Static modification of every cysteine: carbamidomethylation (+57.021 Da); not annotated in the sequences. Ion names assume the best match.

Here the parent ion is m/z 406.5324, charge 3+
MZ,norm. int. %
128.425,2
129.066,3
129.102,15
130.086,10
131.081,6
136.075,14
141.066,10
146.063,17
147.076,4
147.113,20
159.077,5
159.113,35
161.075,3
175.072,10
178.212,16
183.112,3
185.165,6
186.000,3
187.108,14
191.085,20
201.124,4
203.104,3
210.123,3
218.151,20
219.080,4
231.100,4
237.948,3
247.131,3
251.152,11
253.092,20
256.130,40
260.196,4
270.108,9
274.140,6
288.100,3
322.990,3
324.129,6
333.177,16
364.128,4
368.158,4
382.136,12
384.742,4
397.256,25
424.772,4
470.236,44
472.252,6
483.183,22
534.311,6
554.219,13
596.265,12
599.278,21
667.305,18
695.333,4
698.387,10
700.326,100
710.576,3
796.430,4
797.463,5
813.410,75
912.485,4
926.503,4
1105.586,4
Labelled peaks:
147.11  y1 +K
218.15  y2 +A
333.18  y3 +D
470.24  y4 +H
599.28  y5 +E
700.33  y6 +T
813.41  y7 +I
912.49  y8 +V
219.08  b2 +MS
129.10  y1-18
130.09  y1-17
201.12  y2-17
288.10  b3-18
191.09  a2
147.08  int SS-28
159.11  int SV-28
175.07  int SS
187.11  int SV
203.10  int TE-28
231.10  int TE
253.09  int HD
256.13  int SSV-18
274.14  int SSV
324.13  int HDA
364.13  int EHD-18
368.16  int TEH
382.14  int EHD
483.18  int TEHD
Call: MSSVITEHDAK (near certain)
Modifications: none
Calculated monoisotopic mass: 1216.5758 Da
Precursor error: -0.3 ppm
Intensity explained: 69%
Bond coverage: 9 of 10
Source protein: Tyrosine--tRNA ligase (LOC113503429, A0A7E5WK95)
Protein positions: 133-143

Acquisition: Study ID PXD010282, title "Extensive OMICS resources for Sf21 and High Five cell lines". Species in the dataset: Spodoptera frugiperda and Trichoplusia ni. Proteolysis was carried out with trypsin. Fragment peaks have been charge-reduced to 1+ wherever their charge could be determined.